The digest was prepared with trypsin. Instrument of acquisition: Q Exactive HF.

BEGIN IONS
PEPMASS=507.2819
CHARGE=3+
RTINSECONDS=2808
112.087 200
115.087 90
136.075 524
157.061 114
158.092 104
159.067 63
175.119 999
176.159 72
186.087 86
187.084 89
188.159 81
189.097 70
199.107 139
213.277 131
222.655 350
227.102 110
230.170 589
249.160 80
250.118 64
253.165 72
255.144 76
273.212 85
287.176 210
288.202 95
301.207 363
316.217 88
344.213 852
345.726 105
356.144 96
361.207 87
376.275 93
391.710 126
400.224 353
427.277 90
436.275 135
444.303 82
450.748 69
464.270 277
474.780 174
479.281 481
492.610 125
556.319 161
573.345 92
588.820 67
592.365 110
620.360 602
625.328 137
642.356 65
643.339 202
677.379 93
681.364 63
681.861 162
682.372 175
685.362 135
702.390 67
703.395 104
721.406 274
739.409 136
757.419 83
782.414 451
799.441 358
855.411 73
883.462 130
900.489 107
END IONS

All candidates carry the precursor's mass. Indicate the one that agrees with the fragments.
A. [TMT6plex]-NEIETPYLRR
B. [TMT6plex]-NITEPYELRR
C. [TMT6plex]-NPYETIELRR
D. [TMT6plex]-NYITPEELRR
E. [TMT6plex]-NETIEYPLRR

Answer: D
A count of matched b and y ions gives 5 for A, 7 for B, 7 for C, 14 for D and 5 for E.

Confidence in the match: confident, 99%
Interpreted peaks:
175.119 → y1
344.213 → b1
620.360 → b3
230.170 → intact tag
136.075 → imm. Y
479.281 → a2
782.414 → y6-NH3
799.441 → y6
400.224 → y6^2
222.655 → y3^2
721.406 → b4
287.176 → y4^2
112.087 → imm. R-NH3
556.319 → y4-NH3
199.107 → internal TP
625.328 → internal PEELR
685.362 → y5-NH3
883.462 → y7-NH3
391.710 → y6-NH3^2
592.365 → a3
227.102 → internal PE
900.489 → y7
158.092 → y1-NH3
703.395 → b4-H2O
356.144 → internal PEE
573.345 → y4
427.277 → y3-NH3
316.217 → a1
444.303 → y3
450.748 → y7^2
588.820 → y9^2
702.390 → y5